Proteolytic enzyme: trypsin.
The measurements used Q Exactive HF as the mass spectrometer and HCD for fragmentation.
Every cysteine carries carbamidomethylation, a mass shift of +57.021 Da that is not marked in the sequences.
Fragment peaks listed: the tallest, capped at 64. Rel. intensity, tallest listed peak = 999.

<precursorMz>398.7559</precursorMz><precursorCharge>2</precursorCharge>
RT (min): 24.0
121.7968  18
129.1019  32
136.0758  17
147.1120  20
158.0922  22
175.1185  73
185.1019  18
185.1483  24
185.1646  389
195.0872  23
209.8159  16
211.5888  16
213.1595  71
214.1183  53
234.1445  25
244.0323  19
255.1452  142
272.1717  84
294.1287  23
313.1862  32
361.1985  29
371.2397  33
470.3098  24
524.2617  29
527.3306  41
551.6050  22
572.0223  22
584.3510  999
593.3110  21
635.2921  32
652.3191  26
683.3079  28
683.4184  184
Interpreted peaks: 158.0922 [y1-NH3], 175.1185 [y1], 185.1646 [a2], 213.1595 [b2], 214.1183 [int. VGG], 255.1452 [y2-NH3], 272.1717 [y2], 313.1862 [int. VGGV], 371.2397 [y3], 470.3098 [y4], 527.3306 [y5], 584.3510 [y6], 683.4184 [y7]
Proposed peptide: IVGGVVPR (very high, 99%)
Mods: none; Calculated monoisotopic mass: 795.4967 Da; Precursor mass error: +0.7 ppm; Share of listed intensity explained: 82%; Bond coverage: 7 of 7; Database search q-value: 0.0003; Measured neutral mass: 795.497 Da; Order not fixed by the main ion series: none